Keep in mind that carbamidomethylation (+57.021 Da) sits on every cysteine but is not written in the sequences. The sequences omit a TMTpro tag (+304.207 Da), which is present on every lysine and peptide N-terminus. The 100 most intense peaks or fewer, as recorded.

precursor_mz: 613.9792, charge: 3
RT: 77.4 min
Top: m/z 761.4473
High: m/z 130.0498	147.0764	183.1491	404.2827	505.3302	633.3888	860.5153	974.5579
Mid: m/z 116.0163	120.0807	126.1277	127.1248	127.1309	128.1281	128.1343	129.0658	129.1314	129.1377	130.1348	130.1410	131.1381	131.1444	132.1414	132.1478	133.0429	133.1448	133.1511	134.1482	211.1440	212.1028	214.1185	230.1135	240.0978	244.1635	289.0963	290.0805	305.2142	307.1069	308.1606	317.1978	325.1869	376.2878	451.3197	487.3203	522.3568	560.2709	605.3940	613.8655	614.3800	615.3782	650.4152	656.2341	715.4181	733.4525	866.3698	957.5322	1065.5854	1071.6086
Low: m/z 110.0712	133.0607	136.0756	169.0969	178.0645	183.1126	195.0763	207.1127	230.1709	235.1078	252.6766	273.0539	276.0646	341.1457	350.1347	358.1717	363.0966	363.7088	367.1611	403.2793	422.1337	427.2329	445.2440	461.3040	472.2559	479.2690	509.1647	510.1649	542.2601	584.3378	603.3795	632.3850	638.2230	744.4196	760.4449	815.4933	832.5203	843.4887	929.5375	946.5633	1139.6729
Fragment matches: y1 at 147.08, y2 at 307.11, y3 at 422.13, y4 at 509.16, y5 at 656.23, y7 at 866.37, b1 at 404.28, b2 at 505.33, b3 at 633.39, b4 at 761.45, b5 at 860.52, b6 at 974.56, b7 at 1071.61, y1-18 at 129.07, y2-18 at 289.10, y2-17 at 290.08, y5-18 at 638.22, b2-18 at 487.32, b4-17 at 744.42, b5-17 at 843.49, b6-17 at 957.53, a1 at 376.29, a3 at 605.39, a4 at 733.45, a5 at 832.52, a6 at 946.56, internal-PI-28 at 183.15, internal-FS-28 at 207.11, internal-PI at 211.14, internal-NP at 212.10, internal-VN at 214.12, internal-TQ at 230.11, internal-FS at 235.11, internal-DC at 276.06, internal-NPI at 325.19, internal-FSD at 350.13, internal-TQQ at 358.17, internal-SDC at 363.10, internal-PIFS at 445.24, internal-NPIF at 472.26, internal-FSDC at 510.16, internal-PIFSD at 560.27, immonium F at 120.08, immonium C(cam) at 133.04, whole tag at 305.21, reporter at 126.13, reporter at 127.12, reporter at 127.13, reporter at 128.13, reporter at 128.13, reporter at 129.13, reporter at 129.14, reporter at 130.13, reporter at 130.14, reporter at 131.14, reporter at 131.14, reporter at 132.14, reporter at 132.15, reporter at 133.14, reporter at 133.15, reporter at 134.15
Candidates, best first:
1. VTQQVNPIFSDCQ: 99%
Formula: C73[13C]7H127N19[15N]2O26S | Monoisotopic mass: 1838.9157 Da | Precursor mass error: +0.0 ppm | Intensity explained: 77% | Bond coverage: 12 of 12 | Protein's organism: Rattus norvegicus | Residues the ladder does not order: none

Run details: The sample analysed here came from Rattus norvegicus. Sample details: material: hippocampus; time: young adult (8 weeks old at start); tmt mix: ethanol gavage and water gavage rats; fraction: 24. Proteolytic enzyme: trypsin. The instrument in this experiment was Q Exactive HF.